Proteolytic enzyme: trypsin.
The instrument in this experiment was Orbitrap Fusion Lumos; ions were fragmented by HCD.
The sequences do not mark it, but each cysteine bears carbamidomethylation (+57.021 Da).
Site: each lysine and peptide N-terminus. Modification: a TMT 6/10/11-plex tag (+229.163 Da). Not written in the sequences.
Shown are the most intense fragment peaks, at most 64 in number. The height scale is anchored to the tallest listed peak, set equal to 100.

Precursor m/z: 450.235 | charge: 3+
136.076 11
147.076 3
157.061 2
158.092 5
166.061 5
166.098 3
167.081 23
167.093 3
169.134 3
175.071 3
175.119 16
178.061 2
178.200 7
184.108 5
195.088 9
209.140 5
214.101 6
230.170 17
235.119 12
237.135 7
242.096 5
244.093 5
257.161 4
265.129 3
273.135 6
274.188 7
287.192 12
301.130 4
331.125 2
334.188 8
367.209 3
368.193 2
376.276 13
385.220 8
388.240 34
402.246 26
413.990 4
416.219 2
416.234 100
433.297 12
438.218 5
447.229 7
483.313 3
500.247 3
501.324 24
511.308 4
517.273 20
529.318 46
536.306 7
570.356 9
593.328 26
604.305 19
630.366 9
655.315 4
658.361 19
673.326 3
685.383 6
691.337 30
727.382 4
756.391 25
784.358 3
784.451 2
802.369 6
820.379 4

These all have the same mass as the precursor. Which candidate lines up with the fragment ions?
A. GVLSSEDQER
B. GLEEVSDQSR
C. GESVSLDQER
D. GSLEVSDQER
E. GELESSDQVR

E: GELESSDQVR. Matched b and y ions stand at 2 for A, 6 for B, 3 for C, 2 for D and 11 for E.

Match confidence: 0.99
Annotation: 175.119 y(1), 274.188 y(2), 402.246 y(3), 517.273 y(4), 604.305 y(5), 691.337 y(6), 820.379 y(7), 287.192 b(1), 416.234 b(2), 529.318 b(3), 658.361 b(4), 158.092 y(1)-NH3, 257.161 y(2)-NH3, 385.220 y(3)-NH3, 500.247 y(4)-NH3, 673.326 y(6)-H2O, 802.369 y(7)-H2O, 511.308 b(3)-H2O, 727.382 b(5)-H2O, 388.240 a(2), 501.324 a(3), 630.366 a(4), 147.076 internal SS-CO, 157.061 internal SS-H2O, 175.071 internal SS, 244.093 internal DQ, 331.125 internal SDQ, 230.170 cleaved tag